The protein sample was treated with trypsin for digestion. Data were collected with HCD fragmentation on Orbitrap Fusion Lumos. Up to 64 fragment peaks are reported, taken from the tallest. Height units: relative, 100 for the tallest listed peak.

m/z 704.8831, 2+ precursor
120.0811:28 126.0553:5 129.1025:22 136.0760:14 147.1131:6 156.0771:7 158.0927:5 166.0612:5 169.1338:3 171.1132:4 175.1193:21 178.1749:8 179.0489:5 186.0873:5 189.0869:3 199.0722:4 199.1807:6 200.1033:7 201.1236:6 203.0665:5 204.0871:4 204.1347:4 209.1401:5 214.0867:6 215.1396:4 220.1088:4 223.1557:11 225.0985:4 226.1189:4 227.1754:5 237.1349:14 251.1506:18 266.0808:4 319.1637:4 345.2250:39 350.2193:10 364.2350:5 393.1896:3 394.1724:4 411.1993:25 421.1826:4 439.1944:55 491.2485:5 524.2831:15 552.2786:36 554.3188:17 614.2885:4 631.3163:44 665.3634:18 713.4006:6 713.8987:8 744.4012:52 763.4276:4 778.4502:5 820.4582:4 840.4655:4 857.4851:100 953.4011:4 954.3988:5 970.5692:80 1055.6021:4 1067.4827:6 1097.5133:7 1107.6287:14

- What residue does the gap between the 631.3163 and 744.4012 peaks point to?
  For a gap of 113.0849, the match is leucine or isoleucine (L/I), with residue mass 113.0841.

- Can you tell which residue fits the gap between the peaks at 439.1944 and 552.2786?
  Delta = 113.0842; match: leucine or isoleucine (L/I) (residue mass 113.0841).

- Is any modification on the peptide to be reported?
  The answer is no.

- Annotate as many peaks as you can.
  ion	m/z
y1 +R	175.12
y3 +GL	345.23
y6 +GND	631.32
y7 +L	744.40
y8 +L	857.49
y9 +L	970.57
y10 +H	1107.63
y10²⁺	554.32
b2 +SD	203.07
b4 +VH	439.19
b5 +L	552.28
b6 +L	665.36
b7 +L	778.45
y1-NH3	158.09
y6-NH3	614.29
y8-NH3	840.47
b4-H2O	421.18
a4	411.20
a5	524.28
LG internal	171.11
LL-CO internal	199.18
VH-CO internal	209.14
HL-CO internal	223.16
LL internal	227.18
VH internal	237.13
HL internal	251.15
VHL internal	350.22
HLL internal	364.24

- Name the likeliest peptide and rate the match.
  1. SDVHLLLGNDGLR (0.99)